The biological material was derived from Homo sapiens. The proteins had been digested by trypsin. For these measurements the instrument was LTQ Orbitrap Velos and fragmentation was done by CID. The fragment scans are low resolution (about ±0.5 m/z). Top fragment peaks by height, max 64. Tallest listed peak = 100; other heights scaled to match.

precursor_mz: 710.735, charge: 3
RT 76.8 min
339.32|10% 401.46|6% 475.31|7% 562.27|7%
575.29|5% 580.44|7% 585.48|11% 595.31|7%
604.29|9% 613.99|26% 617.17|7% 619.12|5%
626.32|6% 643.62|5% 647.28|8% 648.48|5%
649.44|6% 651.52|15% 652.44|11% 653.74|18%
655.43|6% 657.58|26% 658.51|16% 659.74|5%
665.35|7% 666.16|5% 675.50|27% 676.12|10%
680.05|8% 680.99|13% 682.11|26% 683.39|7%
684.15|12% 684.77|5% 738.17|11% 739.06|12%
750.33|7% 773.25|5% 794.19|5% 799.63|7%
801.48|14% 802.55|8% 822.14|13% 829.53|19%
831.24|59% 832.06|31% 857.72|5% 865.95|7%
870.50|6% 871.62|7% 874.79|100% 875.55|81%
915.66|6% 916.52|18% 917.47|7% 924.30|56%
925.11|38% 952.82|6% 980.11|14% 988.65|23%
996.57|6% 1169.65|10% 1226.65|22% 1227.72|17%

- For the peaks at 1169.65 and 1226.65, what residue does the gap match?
  For a gap of 57.00, the match is glycine (G), with residue mass 57.02.

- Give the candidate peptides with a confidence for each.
    GPQVSGELK(+8.01)GPGVDVNLK(+8.01)GPR(+10.01)	0.99

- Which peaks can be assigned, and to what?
  339.32 y3 | 401.46 y7(2+) | 475.31 y4 | 585.48 y11(2+) | 613.99 y12(2+) | 655.43 b7 | 665.35 b14(2+) | 682.11 y13(2+) | 750.33 b8-18 | 801.48 y7 | 802.55 y7 isotope | 831.24 y16(2+) | 874.79 y17(2+) | 916.52 y8 | 917.47 y8 isotope | 924.30 y18(2+) | 988.65 y19(2+) | 1169.65 y11 | 1226.65 y12 | 1227.72 y12 isotope

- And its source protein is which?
  Neuroblast differentiation-associated protein AHNAK (AHNAK, Q09666), residues 5426 to 5446.